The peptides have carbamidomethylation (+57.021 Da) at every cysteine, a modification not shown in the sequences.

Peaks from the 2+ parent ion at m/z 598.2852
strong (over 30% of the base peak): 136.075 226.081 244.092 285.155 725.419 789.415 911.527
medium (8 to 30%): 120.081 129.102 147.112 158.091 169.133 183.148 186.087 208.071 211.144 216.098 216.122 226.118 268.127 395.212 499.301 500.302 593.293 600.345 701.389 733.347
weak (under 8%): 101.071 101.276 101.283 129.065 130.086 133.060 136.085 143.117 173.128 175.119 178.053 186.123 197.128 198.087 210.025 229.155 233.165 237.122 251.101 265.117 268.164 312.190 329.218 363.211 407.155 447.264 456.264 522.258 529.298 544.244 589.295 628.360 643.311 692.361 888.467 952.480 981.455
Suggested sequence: [Formyl]-SQYPVAEM[Oxidation]VK
Conf.: 80%
Close rivals: S[Formyl]QYPVAEM[Oxidation]VK [10%]
Source protein: NAD(P) transhydrogenase, mitochondrial (DDB_G0269046, Q55F30) | Residues: 1014-1023 | Organism: Dictyostelium discoideum
Fragment annotation under the best match: 101.071 imm(Q); 129.102 y1-H2O; 130.086 y1-NH3; 136.075 imm(Y); 147.112 y1; 216.098 a2; 226.081 b2-H2O; 229.155 y2-NH3; 244.092 b2; 268.164 int(PVA); 329.218 y3-CH4SO; 363.211 y7-CH4SO^2+; 395.212 y7^2+; 407.155 b3; 522.258 y4; 529.298 y5-CH4SO; 544.244 int(PVAEM[Oxidation]); 593.293 y5; 643.311 int(PVAEM[Oxidation]V); 692.361 y6; 725.419 y7-CH4SO; 789.415 y7; 952.480 y8

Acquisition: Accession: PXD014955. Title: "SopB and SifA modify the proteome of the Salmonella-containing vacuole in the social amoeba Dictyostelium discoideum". Organisms in this study: Dictyostelium discoideum and Salmonella enterica subsp. enterica serovar Typhimurium str. 14028S. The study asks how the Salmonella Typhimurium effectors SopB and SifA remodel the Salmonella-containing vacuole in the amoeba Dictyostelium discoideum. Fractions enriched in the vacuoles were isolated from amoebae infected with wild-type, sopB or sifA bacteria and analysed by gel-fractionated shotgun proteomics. Sample conditions: fraction: gel slice 1. The protein sample was treated with trypsin for digestion. These are HCD spectra acquired on Q Exactive.